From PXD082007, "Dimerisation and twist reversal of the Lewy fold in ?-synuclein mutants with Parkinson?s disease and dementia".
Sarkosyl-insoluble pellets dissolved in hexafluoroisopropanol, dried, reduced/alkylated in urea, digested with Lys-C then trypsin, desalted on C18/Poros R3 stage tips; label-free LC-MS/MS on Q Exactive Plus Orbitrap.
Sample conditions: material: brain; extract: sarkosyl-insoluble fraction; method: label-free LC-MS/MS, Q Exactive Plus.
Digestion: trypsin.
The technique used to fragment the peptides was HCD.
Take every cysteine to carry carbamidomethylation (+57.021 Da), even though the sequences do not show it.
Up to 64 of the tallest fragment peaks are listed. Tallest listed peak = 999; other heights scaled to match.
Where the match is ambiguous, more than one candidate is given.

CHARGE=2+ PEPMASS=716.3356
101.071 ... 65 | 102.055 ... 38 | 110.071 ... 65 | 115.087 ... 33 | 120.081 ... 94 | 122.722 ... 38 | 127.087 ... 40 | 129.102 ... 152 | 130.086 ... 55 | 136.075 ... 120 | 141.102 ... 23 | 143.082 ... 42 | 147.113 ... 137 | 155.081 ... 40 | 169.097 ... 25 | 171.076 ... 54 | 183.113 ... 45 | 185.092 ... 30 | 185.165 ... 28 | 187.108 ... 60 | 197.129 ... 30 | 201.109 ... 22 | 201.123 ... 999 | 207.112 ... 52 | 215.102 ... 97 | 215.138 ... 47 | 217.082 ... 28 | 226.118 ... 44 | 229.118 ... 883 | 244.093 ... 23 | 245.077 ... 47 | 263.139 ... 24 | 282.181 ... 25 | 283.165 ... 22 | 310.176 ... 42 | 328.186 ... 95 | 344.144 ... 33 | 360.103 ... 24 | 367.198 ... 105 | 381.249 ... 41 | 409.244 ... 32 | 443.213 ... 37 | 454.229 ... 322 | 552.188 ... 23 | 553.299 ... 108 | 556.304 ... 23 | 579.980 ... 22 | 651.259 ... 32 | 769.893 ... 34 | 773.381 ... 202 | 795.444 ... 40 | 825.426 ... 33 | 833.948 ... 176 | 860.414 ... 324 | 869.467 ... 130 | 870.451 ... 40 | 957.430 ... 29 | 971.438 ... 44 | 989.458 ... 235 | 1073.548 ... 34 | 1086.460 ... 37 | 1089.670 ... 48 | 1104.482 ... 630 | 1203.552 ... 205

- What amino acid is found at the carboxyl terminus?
  K, lysine.

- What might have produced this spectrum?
  DLVDESGYVSGYK
Confidence in the match: 99%

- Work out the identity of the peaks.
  {"147.113": "y1", "310.176": "y2", "367.198": "y3", "454.229": "y4", "553.299": "y5", "773.381": "y7", "860.414": "y8", "989.458": "y9", "1104.482": "y10", "1203.552": "y11", "229.118": "b2", "328.186": "b3", "443.213": "b4", "129.102": "y1-H2O", "130.086": "y1-NH3", "971.438": "y9-H2O", "201.123": "a2", "169.097": "internal-VS-H2O", "187.108": "internal-VS", "215.102": "internal-VD", "217.082": "internal-ES", "245.077": "internal-DE", "263.139": "internal-YV", "344.144": "internal-VDE", "102.055": "immonium E", "136.075": "immonium Y"}

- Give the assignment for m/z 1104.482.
  m/z: 1104.482 | Ion: y10 | Description: the last 10 residues (DESGYVSGYK), charge 1+

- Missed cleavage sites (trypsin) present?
  None were missed.

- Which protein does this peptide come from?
  Tubulin polymerization-promoting protein (TPPP, O94811), residues 194 to 206.

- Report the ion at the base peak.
  m/z 201.123, ion a2, the first 2 residues (DL), charge 1+, minus CO.